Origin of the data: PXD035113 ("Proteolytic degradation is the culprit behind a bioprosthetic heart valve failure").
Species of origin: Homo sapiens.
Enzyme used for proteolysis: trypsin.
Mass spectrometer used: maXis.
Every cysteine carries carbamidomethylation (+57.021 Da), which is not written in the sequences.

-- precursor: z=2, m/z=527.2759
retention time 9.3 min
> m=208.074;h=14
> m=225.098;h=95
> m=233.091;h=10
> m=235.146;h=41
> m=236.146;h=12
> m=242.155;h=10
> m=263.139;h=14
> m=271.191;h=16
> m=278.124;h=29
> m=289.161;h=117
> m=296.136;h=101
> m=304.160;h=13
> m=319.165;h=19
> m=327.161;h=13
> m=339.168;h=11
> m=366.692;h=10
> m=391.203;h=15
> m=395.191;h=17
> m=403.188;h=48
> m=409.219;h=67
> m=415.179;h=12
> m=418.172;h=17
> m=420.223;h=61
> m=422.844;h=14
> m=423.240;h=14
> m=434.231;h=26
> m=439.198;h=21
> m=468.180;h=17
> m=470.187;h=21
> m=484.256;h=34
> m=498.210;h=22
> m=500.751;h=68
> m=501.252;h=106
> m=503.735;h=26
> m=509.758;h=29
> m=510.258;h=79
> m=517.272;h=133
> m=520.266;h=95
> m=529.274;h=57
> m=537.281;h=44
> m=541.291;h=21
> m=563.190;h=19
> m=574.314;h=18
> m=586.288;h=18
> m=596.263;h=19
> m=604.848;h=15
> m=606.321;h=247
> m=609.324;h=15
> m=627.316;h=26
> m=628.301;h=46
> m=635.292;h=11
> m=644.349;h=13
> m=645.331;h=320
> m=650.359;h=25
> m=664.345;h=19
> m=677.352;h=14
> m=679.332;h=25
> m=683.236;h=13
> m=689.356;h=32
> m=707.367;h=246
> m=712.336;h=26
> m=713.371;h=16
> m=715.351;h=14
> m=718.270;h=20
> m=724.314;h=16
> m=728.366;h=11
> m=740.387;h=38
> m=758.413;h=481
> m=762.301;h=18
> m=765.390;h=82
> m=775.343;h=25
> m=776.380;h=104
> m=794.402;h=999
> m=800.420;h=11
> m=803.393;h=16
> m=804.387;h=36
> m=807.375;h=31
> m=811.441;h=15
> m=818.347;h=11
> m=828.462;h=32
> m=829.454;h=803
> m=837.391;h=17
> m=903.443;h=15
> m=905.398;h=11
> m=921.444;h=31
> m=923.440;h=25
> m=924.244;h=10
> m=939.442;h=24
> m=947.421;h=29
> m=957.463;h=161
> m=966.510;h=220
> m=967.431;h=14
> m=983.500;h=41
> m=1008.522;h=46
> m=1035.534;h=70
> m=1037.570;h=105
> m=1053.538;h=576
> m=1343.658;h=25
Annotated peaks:
- 289.161: y2
- 517.272: y4
- 645.331: y5
- 758.413: y6
- 829.454: y7
- 966.510: y8
- 225.098: b2
- 296.136: b3
- 409.219: b4
- 537.281: b5
- 650.359: b6
- 765.390: b7
- 628.301: y5-NH3
- 278.124: b3-H2O
- 391.203: b4-H2O
- 1053.538: precursor
Ranked matches:
  SHALQLN(deam)NR 0.98
Molecular formula: C43H72N16O15; Calculated monoisotopic mass: 1052.5363 Da; Share of listed intensity explained: 45%; Bond coverage: 7 of 8; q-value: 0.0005; Neutral mass: 1052.537 Da; Order not shown by the fragments: N8-R9